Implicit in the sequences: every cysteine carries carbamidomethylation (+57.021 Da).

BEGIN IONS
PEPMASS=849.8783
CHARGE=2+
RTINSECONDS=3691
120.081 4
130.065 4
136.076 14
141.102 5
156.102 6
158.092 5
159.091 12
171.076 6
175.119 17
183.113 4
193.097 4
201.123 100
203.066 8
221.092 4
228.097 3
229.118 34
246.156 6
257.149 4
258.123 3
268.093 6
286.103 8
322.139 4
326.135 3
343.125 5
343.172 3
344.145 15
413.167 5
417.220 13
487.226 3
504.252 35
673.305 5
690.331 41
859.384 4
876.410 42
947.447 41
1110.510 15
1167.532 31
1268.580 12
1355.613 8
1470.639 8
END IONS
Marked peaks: {"y1": 175.119, "y2": 246.156, "y4": 417.220, "y5": 504.252, "y6": 690.331, "y7": 876.410, "y8": 947.447, "y9": 1110.510, "y10": 1167.532, "y11": 1268.580, "y12": 1355.613, "y13": 1470.639, "b2": 229.118, "b3": 344.145, "y1-NH3": 158.092, "y3-NH3": 343.172, "y5-NH3": 487.226, "y6-NH3": 673.305, "y7-NH3": 859.384, "b3-H2O": 326.135, "b4-H2O": 413.167, "a2": 201.123, "int. GY-CO": 193.097, "int. DS": 203.066, "int. GY": 221.092, "int. AW": 258.123, "int. TGY": 322.139, "immonium Y": 136.076, "immonium W": 159.091}
Hits:
1) DIDSTGYAWWSGNAR	very high
Modifications: none
Elemental formula: C75H103N21O25
Theoretical neutral mass: 1697.7434 Da
Precursor mass error: -0.8 ppm
Matched intensity: 90%
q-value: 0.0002
Observed mass: 1697.742 Da

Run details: The biological source of the sample is Synechococcus elongatus PCC 7942 = FACHB-805. Experimental condition: strain: PCC 7942; material: isolated thylakoid membranes; genotype: wild type; medium: BG11; treatment: growth light (40 µmol photons m-2 s-1); time: 14 days. Digest: trypsin. The instrument used was Q Exactive.